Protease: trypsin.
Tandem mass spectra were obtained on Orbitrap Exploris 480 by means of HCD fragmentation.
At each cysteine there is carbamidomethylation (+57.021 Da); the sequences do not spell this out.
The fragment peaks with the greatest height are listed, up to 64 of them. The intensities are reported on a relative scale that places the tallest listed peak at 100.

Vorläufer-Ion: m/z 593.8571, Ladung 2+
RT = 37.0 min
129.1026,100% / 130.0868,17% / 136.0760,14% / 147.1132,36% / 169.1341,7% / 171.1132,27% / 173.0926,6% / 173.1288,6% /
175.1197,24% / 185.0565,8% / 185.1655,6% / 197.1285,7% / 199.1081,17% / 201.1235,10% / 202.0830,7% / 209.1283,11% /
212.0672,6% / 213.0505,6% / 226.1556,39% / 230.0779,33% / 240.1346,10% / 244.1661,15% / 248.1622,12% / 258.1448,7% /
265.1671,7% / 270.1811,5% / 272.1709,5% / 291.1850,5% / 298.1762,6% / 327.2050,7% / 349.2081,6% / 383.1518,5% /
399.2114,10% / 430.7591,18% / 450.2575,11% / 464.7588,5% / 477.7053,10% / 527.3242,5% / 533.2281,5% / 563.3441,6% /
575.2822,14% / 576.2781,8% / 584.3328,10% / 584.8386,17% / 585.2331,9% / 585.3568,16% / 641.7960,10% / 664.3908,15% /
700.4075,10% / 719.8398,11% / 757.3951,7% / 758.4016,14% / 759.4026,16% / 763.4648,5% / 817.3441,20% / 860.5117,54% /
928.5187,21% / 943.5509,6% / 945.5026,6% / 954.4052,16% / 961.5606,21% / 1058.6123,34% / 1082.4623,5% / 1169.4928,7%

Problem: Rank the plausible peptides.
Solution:
* KPTPVTITTTK, 0.99

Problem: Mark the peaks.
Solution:
| m/z | ion |
|---|---|
| 129.1026 | y1-H2O+ |
| 130.0868 | y1-NH3+ |
| 147.1132 | y1+ |
| 209.1283 | b2-NH3+ |
| 226.1556 | b2+ |
| 248.1622 | y2+ |
| 298.1762 | internal TPV |
| 327.2050 | b3+ |
| 349.2081 | y3+ |
| 430.7591 | y8++ |
| 450.2575 | y4+ |
| 563.3441 | y5+ |
| 664.3908 | y6+ |
| 763.4648 | y7+ |
| 860.5117 | y8+ |
| 943.5509 | y9-H2O+ |
| 961.5606 | y9+ |
| 1058.6123 | y10+ |
Likely interfering peptide: DNIGVISQHSESDSHR/3 at m/z 594.28, with y1+ 175.1197, b2+ 230.0779, y3+ 399.2114, y7+ 817.3441, y8+ 954.4052, y9+ 1082.4623, y10+ 1169.4928